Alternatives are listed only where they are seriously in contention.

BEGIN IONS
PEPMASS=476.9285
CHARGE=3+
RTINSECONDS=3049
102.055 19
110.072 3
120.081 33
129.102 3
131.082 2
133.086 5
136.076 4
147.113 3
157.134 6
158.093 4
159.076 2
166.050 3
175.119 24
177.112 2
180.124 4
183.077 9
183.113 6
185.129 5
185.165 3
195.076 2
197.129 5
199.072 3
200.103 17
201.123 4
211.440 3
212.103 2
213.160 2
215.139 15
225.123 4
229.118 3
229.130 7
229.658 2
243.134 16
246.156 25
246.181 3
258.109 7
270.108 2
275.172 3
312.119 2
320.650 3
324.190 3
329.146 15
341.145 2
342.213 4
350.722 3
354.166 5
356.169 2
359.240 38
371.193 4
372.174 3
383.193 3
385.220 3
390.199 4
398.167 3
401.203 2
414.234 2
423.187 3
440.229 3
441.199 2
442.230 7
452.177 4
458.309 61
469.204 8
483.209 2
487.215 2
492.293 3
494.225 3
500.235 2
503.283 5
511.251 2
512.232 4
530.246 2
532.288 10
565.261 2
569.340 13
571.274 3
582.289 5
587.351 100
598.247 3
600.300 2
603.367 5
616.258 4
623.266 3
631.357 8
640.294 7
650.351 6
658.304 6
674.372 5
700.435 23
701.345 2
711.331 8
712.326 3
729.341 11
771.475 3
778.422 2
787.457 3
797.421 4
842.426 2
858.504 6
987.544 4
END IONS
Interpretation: AQEIESAIEVLAR
Est. probability: 99%
Other contenders: nothing close
Modified residues: none | Chemical formula: C61H105N17O22 | Calculated mass: 1427.7620 Da | Mass error: +1.2 ppm | Intensity explained: 70% | Source protein: ATP-dependent Clp protease ATP-binding subunit (clpC2, Q0K1F3) | Residues: 270-282 | Species: Cupriavidus necator
Peak labels: y5 587.351 | y4 458.309 | y3 359.240 | y2 246.156 | y1 175.119 | y6 700.435 | imm. E 102.055 | b2 200.103 | int. EI 243.134 | b3 329.146 | int. EI-CO 215.139 | y5-H2O 569.340 | b7 729.341 | b2-NH3 183.077 | b7-H2O 711.331 | b4 442.230 | b6-H2O 640.294 | int. QE 258.109 | y2-NH3 229.130 | y8 858.504 | int. AI-CO 157.134 | b6 658.304 | int. EIE-H2O 354.166 | int. AI 185.129 | y3^2 180.124 | y9 987.544 | int. QEI 371.193 | y3-NH3 342.213 | int. EV-CO 201.123 | y1-NH3 158.093 | int. EI-H2O 225.123 | y7 771.475 | int. EIE 372.174 | b5 571.274 | int. EV 229.118 | int. VL-CO 185.165 | y6^2 350.722 | int. SA 159.076 | int. VL 213.160 | a4 414.234 | b3-NH3 312.119 | b8 842.426 | y4^2 229.658 | a7 701.345 | int. IESA 401.203 | int. SA-CO 131.082 | int. QEIE 500.235

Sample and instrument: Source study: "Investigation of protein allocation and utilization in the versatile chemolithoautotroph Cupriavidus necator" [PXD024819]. The sample originates from Cupriavidus necator H16. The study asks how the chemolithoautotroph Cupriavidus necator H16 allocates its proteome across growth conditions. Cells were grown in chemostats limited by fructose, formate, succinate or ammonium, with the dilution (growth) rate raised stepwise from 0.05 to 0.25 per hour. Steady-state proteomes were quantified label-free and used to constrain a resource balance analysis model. The sample: strain: H16 (DSM 428); genome: GCA_000009285.2; material: whole cells; setting: chemostat steady state; medium: minimal medium, ammonium limitation (fructose carbon source); dilution rate: 0.25 per hour. The enzyme used for digestion was trypsin. Fragment spectra were generated by HCD and measured on Q Exactive HF.